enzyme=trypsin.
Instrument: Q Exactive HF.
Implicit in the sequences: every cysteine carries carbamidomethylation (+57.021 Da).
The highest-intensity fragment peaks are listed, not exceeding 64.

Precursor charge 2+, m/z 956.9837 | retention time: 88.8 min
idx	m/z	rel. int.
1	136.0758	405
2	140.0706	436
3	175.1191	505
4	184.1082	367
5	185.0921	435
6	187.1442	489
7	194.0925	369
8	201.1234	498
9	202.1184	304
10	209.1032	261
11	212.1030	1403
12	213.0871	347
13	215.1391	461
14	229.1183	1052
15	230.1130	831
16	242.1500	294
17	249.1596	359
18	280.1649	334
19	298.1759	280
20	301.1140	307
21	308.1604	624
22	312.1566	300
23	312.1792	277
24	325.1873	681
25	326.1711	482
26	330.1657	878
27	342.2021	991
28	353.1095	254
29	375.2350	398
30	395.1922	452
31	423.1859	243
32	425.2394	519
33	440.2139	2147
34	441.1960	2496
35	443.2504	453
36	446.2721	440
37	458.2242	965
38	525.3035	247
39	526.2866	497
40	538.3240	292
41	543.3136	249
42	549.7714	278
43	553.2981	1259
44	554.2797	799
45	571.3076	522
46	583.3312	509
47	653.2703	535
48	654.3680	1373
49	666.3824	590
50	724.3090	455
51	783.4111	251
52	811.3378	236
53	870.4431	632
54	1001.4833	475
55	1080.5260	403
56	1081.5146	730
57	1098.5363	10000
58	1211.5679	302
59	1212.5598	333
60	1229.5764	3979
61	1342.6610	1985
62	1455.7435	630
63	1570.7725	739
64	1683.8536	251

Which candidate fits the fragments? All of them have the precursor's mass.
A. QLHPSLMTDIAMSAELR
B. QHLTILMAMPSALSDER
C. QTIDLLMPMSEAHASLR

C: QTIDLLMPMSEAHASLR. How many b and y ions match? 2 for A, 1 for B and 18 for C.

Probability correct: 0.99
Peak labels: 1098.5363 -> y10; 1229.5764 -> y11; 441.1960 -> b4-NH3; 440.2139 -> b4-H2O; 1342.6610 -> y12; 212.1030 -> b2-H2O; 654.3680 -> y6; 553.2981 -> b5-H2O; 229.1183 -> int ID; 342.2021 -> int IDL; 458.2242 -> b4; 330.1657 -> int TID; 230.1130 -> b2; 554.2797 -> b5-NH3; 1570.7725 -> y14; 1081.5146 -> y10-NH3; 325.1873 -> b3-H2O; 870.4431 -> y8; 1455.7435 -> y13; 666.3824 -> b6-H2O; 653.2703 -> int PMSEAH; 571.3076 -> b5; 583.3312 -> y5; 175.1191 -> y1; 201.1234 -> int SL; 187.1442 -> int TI-CO; 326.1711 -> b3-NH3; 1001.4833 -> y9; 215.1391 -> int TI; 443.2504 -> int TIDL; 446.2721 -> y4; 1080.5260 -> y10-H2O; 375.2350 -> y3; 213.0871 -> b2-NH3; 1212.5598 -> y11-NH3; 202.1184 -> a2; 1211.5679 -> y11-H2O; 312.1566 -> int TID-H2O; 549.7714 -> y10^2+; 209.1032 -> int AH; 1683.8536 -> y15; 783.4111 -> y7; 543.3136 -> a5